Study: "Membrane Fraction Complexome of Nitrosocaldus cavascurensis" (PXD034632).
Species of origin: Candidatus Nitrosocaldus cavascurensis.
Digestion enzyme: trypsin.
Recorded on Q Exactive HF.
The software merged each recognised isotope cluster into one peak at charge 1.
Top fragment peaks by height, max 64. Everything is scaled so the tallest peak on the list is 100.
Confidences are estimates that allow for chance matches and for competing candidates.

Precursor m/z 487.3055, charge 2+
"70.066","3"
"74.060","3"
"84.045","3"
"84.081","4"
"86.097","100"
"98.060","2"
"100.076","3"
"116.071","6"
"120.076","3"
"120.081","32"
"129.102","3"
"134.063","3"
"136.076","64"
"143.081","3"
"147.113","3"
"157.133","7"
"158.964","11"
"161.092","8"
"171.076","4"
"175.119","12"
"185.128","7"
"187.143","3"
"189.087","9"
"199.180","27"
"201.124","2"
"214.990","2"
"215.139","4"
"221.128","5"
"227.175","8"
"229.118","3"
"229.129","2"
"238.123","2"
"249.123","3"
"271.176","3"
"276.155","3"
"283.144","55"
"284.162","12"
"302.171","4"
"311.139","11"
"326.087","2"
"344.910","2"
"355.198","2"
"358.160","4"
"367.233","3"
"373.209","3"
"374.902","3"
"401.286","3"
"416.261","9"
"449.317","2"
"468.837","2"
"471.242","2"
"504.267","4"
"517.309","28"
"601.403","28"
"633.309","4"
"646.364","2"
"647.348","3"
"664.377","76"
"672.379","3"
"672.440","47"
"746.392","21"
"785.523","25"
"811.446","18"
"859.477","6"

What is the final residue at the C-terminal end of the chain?
Arginine, written R.

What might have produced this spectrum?
STLALSILR (near certain)

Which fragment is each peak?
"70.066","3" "none"
"74.060","3" "imm. T"
"84.045","3" "none"
"84.081","4" "none"
"86.097","100" "imm. L/I"
"98.060","2" "none"
"100.076","3" "none"
"116.071","6" "none"
"120.076","3" "none"
"120.081","32" "none"
"129.102","3" "none"
"134.063","3" "none"
"136.076","64" "none"
"143.081","3" "none"
"147.113","3" "none"
"157.133","7" "none"
"158.964","11" "none"
"161.092","8" "a2"
"171.076","4" "b2-H2O"
"175.119","12" "y1"
"185.128","7" "none"
"187.143","3" "none"
"189.087","9" "b2"
"199.180","27" "none"
"201.124","2" "none"
"214.990","2" "none"
"215.139","4" "none"
"221.128","5" "none"
"227.175","8" "none"
"229.118","3" "none"
"229.129","2" "none"
"238.123","2" "none"
"249.123","3" "none"
"271.176","3" "y2-NH3"
"276.155","3" "none"
"283.144","55" "none"
"284.162","12" "b3-H2O"
"302.171","4" "b3"
"311.139","11" "none"
"326.087","2" "none"
"344.910","2" "none"
"355.198","2" "b4-H2O"
"358.160","4" "none"
"367.233","3" "none"
"373.209","3" "b4"
"374.902","3" "none"
"401.286","3" "y3"
"416.261","9" "none"
"449.317","2" "none"
"468.837","2" "none"
"471.242","2" "none"
"504.267","4" "none"
"517.309","28" "none"
"601.403","28" "y5"
"633.309","4" "none"
"646.364","2" "none"
"647.348","3" "none"
"664.377","76" "none"
"672.379","3" "none"
"672.440","47" "y6"
"746.392","21" "none"
"785.523","25" "y7"
"811.446","18" "none"
"859.477","6" "none"

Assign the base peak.
m/z 86.097 is identified as imm. L/I, representing the immonium ion of leucine or isoleucine.